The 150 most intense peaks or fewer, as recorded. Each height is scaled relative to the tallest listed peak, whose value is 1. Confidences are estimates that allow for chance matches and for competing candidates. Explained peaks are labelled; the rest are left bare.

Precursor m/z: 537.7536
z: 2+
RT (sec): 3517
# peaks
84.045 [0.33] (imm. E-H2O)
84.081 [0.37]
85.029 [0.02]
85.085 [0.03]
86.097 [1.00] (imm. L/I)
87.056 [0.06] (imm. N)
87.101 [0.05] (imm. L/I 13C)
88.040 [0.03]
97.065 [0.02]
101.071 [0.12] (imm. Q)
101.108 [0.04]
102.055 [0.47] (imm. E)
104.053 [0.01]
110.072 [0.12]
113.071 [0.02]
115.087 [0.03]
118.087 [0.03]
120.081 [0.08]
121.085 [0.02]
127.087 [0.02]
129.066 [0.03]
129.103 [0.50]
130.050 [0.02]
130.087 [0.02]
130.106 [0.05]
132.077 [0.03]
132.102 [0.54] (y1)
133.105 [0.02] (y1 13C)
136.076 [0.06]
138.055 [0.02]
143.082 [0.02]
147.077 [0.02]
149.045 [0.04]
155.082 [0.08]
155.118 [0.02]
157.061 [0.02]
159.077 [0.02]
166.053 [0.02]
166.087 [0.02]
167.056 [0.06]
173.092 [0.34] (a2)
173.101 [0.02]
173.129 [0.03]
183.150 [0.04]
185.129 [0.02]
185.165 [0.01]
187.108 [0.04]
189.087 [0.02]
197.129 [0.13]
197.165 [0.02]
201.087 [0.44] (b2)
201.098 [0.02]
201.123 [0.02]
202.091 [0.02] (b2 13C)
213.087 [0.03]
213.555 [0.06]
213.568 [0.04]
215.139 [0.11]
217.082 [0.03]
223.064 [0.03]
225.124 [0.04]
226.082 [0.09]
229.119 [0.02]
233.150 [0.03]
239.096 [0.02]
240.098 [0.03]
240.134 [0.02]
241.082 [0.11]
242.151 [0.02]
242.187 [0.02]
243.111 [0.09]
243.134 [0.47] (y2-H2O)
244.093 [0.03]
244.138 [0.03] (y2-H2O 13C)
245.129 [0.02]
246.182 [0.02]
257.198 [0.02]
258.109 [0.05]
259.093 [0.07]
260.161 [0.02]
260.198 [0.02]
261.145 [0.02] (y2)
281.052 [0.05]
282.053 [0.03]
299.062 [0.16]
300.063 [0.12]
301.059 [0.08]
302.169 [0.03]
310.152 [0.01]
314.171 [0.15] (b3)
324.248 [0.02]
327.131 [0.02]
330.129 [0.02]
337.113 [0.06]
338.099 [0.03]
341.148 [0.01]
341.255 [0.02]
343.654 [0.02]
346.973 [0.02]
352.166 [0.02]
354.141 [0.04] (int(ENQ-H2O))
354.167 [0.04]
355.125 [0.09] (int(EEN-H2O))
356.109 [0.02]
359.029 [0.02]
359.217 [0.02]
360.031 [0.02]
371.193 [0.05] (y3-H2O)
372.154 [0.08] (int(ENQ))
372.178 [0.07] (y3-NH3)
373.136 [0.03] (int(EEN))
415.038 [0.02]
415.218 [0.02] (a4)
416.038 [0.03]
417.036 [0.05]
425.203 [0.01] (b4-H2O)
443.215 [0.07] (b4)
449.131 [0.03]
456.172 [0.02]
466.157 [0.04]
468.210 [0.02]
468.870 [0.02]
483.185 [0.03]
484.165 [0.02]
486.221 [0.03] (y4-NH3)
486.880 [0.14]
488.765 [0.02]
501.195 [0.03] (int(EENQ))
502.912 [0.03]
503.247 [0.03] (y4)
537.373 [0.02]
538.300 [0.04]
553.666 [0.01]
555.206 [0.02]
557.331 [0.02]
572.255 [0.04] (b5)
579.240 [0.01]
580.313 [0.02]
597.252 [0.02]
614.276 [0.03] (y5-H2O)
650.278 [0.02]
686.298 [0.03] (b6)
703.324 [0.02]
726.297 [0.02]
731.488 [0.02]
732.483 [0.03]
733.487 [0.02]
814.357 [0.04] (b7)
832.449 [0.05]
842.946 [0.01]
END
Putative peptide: AELEENQEL
P(correct): 99%
PTMs: none; Formula: C44H71N11O20; Calculated mass: 1073.4877 Da; Precursor mass error: +4.6 ppm; Backbone bonds with an ion: 7 of 8; Source protein: E3 ubiquitin-protein ligase BRE1B (RNF40, O75150); Position in protein: 337-345; Organism: Homo sapiens; Measured neutral mass: 1073.493 Da; Order not shown by the fragments: A1-E2

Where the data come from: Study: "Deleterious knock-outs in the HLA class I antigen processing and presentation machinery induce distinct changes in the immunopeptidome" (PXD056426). Sample origin: Homo sapiens. The study examines how knocking out single genes of the HLA class I antigen processing and presentation machinery (B2M, TAP1, TAP2, TAPBP, IRF2, PDIA3, ERAP1, GANAB, SPPL3, CANX, CALR) in isogenic HAP1 cells changes the presented immunopeptidome compared with wild type cells. Three biological replicates per clone were immunoprecipitated for HLA-I peptides and measured by DDA and DIA, alongside shotgun proteomics. Recorded for this sample: strain: HAP1; material: cultured cells; extract: HLA class I immunopeptides (W6/32 immunoprecipitation). A protease was not used on the sample before the peptides were measured. How were the spectra acquired? On Q Exactive HF, using HCD.